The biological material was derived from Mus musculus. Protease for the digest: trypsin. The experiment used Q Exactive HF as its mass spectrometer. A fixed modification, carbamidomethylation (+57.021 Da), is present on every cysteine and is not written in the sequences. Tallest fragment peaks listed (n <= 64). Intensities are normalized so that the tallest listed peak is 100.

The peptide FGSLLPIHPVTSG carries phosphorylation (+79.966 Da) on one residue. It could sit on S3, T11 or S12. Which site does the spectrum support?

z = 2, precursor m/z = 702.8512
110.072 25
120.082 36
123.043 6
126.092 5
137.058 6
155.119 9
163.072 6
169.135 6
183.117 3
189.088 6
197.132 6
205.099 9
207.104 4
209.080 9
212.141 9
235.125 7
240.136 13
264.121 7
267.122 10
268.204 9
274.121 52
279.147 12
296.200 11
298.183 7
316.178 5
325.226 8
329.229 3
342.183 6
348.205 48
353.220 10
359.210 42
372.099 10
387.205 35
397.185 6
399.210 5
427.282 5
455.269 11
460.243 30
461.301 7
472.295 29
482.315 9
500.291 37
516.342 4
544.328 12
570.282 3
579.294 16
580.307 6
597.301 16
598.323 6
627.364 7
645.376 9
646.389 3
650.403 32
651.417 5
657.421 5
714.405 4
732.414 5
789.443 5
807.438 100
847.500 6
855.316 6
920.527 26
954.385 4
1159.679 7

The modification is located at S3, i.e. FGS[Phospho]LLPIHPVTSG. The observation of y5 at 460.243, y8 at 807.438 and y9 at 920.527 is consistent with S3 and inconsistent with T11. Ion evidence (y5 at 460.243, y8 at 807.438 and y9 at 920.527) fits S3, not S12.

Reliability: high, 99%
Explained peaks: 163.072 = y2; 264.121 = y3; 460.243 = y5; 597.301 = y6; 807.438 = y8; 920.527 = y9; 205.099 = b2; 372.099 = b3; 579.294 = y6-H2O; 274.121 = b3-H3PO4; 387.205 = b4-H3PO4; 500.291 = b5-H3PO4; 847.500 = b8-H3PO4; 189.088 = internal TS; 348.205 = internal PIH; 544.328 = internal PIHPV; 645.376 = internal PIHPVT; 110.072 = imm. H; 120.082 = imm. F